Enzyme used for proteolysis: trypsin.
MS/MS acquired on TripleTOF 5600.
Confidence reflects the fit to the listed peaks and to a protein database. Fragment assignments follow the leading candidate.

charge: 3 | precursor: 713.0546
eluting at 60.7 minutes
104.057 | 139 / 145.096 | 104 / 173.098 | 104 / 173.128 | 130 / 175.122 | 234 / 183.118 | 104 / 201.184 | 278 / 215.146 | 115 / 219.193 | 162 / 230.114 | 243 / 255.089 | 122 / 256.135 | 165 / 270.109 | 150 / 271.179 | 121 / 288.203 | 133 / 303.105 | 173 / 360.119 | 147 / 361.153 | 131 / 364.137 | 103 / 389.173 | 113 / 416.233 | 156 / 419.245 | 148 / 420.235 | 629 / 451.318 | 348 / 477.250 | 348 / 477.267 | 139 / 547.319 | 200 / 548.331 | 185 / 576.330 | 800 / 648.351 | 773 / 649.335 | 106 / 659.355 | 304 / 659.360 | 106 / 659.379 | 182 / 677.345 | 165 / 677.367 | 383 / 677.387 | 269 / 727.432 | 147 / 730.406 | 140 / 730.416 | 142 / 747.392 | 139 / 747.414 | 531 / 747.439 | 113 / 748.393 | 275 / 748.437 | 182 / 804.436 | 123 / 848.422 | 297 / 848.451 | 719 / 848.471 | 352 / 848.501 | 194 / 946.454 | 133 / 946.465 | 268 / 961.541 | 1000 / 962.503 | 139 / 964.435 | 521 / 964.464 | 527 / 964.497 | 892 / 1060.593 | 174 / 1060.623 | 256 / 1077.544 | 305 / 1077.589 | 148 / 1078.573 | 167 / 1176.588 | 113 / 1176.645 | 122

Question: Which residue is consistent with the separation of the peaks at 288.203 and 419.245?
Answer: The peaks are 131.042 apart, matching methionine (M) with residue mass 131.040.

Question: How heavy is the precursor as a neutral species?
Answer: Computed: 2136.142 Da. Method: (m/z − 1.00728) × 3.

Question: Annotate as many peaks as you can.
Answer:
- y1, 175.122
- y2, 288.203
- y3, 419.245
- y5, 648.351
- y6, 747.414
- y7, 848.471
- y8, 961.541
- y9, 1060.623
- b1, 420.235
- b2, 477.267
- b3, 576.330
- b4, 677.387
- b7, 964.497
- b8, 1077.589
- b9, 1176.645
- y2-NH3, 271.179
- b4-H2O, 659.360
- b5-H2O, 730.406
- b7-H2O, 946.465
- a3, 548.331
- int(TQ), 230.114
- int(TQM), 361.153

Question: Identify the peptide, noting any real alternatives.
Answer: [+304.2054]-N[+0.9840]GVTATDLVLTVTQMLR (confidence 99%)

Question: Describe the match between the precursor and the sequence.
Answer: The error is -16.2 ppm, given a calculated m/z of 713.0662.

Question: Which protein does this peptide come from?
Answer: aconitate hydratase (Ahy_A08g039624, A0A445BWT0), residues 350 to 366 (shared; other genes: 3).

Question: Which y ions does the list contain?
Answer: y1, y2, y3, y5, y6, y7, y8 and y9.

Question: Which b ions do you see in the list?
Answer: b1, b2, b3, b4, b7, b8 and b9.